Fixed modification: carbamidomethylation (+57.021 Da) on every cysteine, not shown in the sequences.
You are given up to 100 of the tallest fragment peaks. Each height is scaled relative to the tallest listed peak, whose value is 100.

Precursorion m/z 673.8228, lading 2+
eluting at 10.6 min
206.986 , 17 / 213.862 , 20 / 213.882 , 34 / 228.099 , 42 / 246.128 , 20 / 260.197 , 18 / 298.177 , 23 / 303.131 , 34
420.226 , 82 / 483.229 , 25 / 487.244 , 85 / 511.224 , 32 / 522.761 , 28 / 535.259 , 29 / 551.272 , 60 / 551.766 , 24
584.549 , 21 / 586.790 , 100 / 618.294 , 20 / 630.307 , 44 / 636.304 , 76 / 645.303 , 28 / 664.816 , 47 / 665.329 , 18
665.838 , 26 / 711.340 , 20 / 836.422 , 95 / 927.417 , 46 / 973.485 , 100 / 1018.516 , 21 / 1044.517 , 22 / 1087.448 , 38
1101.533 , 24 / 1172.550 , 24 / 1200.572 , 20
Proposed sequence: SSAGAHK[Lactyl]TDCLK
Posterior probability: 90%
Runners-up: n/a
PTMs: lactylation on K7; Intensity explained: 78%; Protein: Probable JmjC domain-containing histone demethylation protein 2C (JMJD1C, Q15652); Position in protein: 1333-1344; Protein's organism: Homo sapiens; Measured neutral mass: 1345.631 Da; Residues whose order the peaks leave open: L11-K12
Identified fragments: y2 = 260.197, y3 = 420.226, y4 = 535.259, y5 = 636.304, y6 = 836.422, y7 = 973.485, y7++ = 487.244, y8 = 1044.517, y8++ = 522.761, y9 = 1101.533, y9++ = 551.272, y10++ = 586.790, y11++ = 630.307, b4 = 303.131, b6 = 511.224, b7 = 711.340, b9 = 927.417, b10 = 1087.448, y5-H2O = 618.294, b3-H2O = 228.099, a6 = 483.229, p-H2O++ = 664.816

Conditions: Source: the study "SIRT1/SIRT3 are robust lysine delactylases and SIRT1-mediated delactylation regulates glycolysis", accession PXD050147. The sample was sourced from Homo sapiens. The study asks whether the sirtuins SIRT1 and SIRT3 remove lysine lactylation (Kla) and which proteins they target. Proteins from wild-type, SIRT1 knockout and SIRT3 knockout HepG2 cells were digested, and lactylated or acetylated peptides were enriched with pan-specific antibodies and quantified. Digested with trypsin. Instrument used: Q Exactive HF. Fragmentation used: HCD.